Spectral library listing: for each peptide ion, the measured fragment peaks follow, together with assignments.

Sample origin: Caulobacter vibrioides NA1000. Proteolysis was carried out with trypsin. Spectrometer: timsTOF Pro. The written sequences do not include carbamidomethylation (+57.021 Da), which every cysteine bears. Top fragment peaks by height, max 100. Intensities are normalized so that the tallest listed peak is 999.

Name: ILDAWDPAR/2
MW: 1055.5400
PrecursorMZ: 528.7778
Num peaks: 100
227.176 24 b2+
229.113 20
246.899 22
258.139 22
268.161 14
272.198 18
286.139 39
294.181 24
300.156 18 internal LDA
325.186 40
331.161 13
340.239 11
341.209 20
342.202 95 b3+
343.208 407 y3+
355.200 19
362.203 20
386.252 14
387.273 14
397.250 14
411.225 14
413.239 38 b4+
414.237 18
415.188 24
417.249 14
422.691 26
425.218 12
441.212 11 y4-NH3+
441.285 20
449.241 33
454.694 11
456.208 14
458.236 174 y4+
460.235 11
471.180 12
472.236 17 y8++
476.246 23
480.270 19
481.243 11
483.256 16
486.240 12
488.177 12 internal DAWD
489.178 34
491.755 19
501.197 12
506.276 26
511.768 38
519.274 14
520.274 18
544.318 14
545.340 75
545.361 12
562.326 37
571.319 34
574.328 13
602.327 16
609.323 19
615.348 99
617.315 17
628.367 21
632.382 14
644.314 399 y5+
644.345 14
647.290 15
649.326 18
649.354 125
654.307 18
656.364 39
659.347 11
673.318 11
674.380 194
679.347 14
696.333 22 b6-H2O+
699.281 23
714.865 12
715.352 154 y6+
716.367 72
717.327 15
744.419 29
746.382 18
771.407 11
773.440 41
773.461 47
774.475 39
812.358 77
817.453 15
826.479 17
830.344 12
830.377 999 y7+
832.400 19
842.397 11
842.465 13
843.472 20
847.501 15
856.510 13
943.467 140 y8+
943.581 14
955.560 13
987.553 11
4157.096 27
Posterior probability: 99%

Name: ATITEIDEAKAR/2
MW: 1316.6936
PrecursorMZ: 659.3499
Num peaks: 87
268.165 189 b3-H2O+
268.176 30
284.131 20
286.176 16 b3+
317.116 22
342.163 26
352.188 29
374.240 28
375.217 24
387.226 78 b4+
397.238 20
415.218 31
417.832 23
445.309 27
464.740 53
466.246 40 y8++
487.207 13 internal EIDE
487.769 32
498.254 73 b5-H2O+
500.748 39
507.767 27 y9-H2O++
516.263 168 b5+
516.756 36
516.771 77 y9++
519.109 25
520.264 41
524.687 30
550.287 39
564.804 39 y10-NH3++
572.288 23 b11++
573.316 140 y10++
580.079 17
584.324 25
584.351 16
585.285 34
597.294 27
599.805 46
600.290 16
602.363 21
603.837 24
604.315 40
611.346 29 b6-H2O+
612.333 17
614.816 45
616.297 13
617.316 16
623.837 155 y11++
624.370 20
624.414 26
625.882 11
634.389 21
641.840 35
650.353 99 p-H2O++
662.988 12
672.315 65
672.336 53 y6-NH3+
689.361 315 y6+
705.400 36
717.347 19
719.372 17
736.352 21
744.379 27 b7+
784.429 23 y7-H2O+
800.391 27
802.441 315 y7+
809.380 24
811.390 17
813.435 24
820.427 16
874.308 10
885.503 50
907.446 13
913.466 26 y8-H2O+
926.400 47
931.470 197 y8+
982.455 21
999.502 20
1015.505 44 y9-NH3+
1032.529 256 y9+
1032.571 16
1034.464 20
1034.566 19
1043.514 30
1144.612 30
1145.614 105 y10+
1230.614 24
1317.701 999 p+
Posterior probability: 99%

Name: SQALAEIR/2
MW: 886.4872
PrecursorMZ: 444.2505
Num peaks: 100
216.098 53 b2+
227.085 11
242.113 15
244.593 16
252.099 19
254.152 13
261.111 18
261.636 12
271.177 47 y2-NH3+
286.119 22
287.137 67 b3+
288.204 71 y2+
296.164 13
298.124 16
308.159 17
312.172 14
314.171 48 internal LAE
319.141 23
322.186 13
322.695 20
328.191 11 y6-NH3++
340.192 14
347.135 19
347.167 19
347.200 13
355.197 22
357.211 15
357.229 15
358.211 34
362.721 12
362.763 19
371.217 15
373.831 12
374.652 17
385.207 26 internal ALAE
385.220 12
389.220 13
399.204 50
399.234 21 y3-H2O+
412.217 36
413.238 19
417.245 138 y3+
422.183 22
424.144 16
435.709 29
436.204 23
436.242 35
448.253 61
453.247 12 b5-H2O+
470.290 17
470.308 16
471.272 26
472.253 12
488.282 278 y4+
491.297 33
494.752 14
495.263 17
498.274 95
498.288 36
518.300 16
536.229 15
541.349 37
547.319 89
553.270 16
554.272 18
556.298 12
560.275 13
581.312 13
584.336 15 y5-NH3+
584.352 18
590.281 12
594.331 17
595.351 18
601.369 542 y5+
601.401 12
610.342 12
626.340 17
627.391 14
638.373 12
639.310 12
644.387 44
645.217 12
645.366 32
646.382 36
655.377 15 y6-NH3+
656.378 88
657.649 12
659.368 11
659.408 17
672.404 999 y6+
675.386 38
685.357 13
729.426 15
756.422 14
756.447 25
763.423 24
772.481 11
782.458 70 y7-H2O+
783.437 332 y7-NH3+
810.451 14
Posterior probability: 99%

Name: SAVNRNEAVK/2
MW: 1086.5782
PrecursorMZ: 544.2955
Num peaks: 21
317.221 10 y3+
465.261 16 y8++
642.331 14 b6+
743.339 14
743.377 15 a7+
771.373 70 b7+
813.414 27 y7-NH3+
814.416 34 a8+
823.438 18
824.399 11 b8-H2O+
825.444 29
830.441 23 y7+
842.409 96 b8+
842.421 20
913.487 33 a9+
929.513 31 y8+
941.455 14
941.481 60 b9+
1069.557 39
1087.531 17
1087.585 999 p+
Posterior probability: 99%